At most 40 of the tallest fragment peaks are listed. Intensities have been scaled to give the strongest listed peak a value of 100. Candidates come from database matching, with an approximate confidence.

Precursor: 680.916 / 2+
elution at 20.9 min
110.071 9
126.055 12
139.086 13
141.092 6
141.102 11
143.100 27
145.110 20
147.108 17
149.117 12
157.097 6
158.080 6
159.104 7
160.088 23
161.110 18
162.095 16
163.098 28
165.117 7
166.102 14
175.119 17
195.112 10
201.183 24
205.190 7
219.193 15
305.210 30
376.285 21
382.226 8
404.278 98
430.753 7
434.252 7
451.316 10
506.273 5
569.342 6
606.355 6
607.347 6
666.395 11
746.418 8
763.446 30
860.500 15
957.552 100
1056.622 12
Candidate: [+304.2054]-VPPPPPPLSR
Estimated confidence: 99%
Competing matches: n/a
Modified residues: an iTRAQ 8-plex tag on the N-terminus
Elemental formula: C57[13C]7H105N16[15N]O15
Intensity explained: 47%
Source protein: Zgc:55733 (A0A3Q1EMY6)
Location: 141-150
Organism: Acanthochromis polyacanthus
Neutral mass: 1359.817 Da
Residues whose order the peaks leave open: P6-S9
Fragment annotation: [(175.119, "y1"), (569.342, "y5"), (666.395, "y6"), (763.446, "y7"), (382.226, "y7²⁺"), (860.500, "y8"), (430.753, "y8²⁺"), (957.552, "y9"), (404.278, "b1"), (746.418, "y7-NH3"), (376.285, "a1"), (195.112, "int(PP)")]

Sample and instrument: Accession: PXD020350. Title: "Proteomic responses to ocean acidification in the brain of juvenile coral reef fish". Species of origin: Acanthochromis polyacanthus. Sample details: material: whole brain; time: juvenile, 5 weeks old; extract: protein, tryptic peptides, SCX fractionated; mixed channels: control and elevated CO2 (short-term, long-term, inter-generational) for sensitive and tolerant parental phenotypes. The proteins had been digested by trypsin. The mass spectrometer used for acquisition was Q Exactive HF.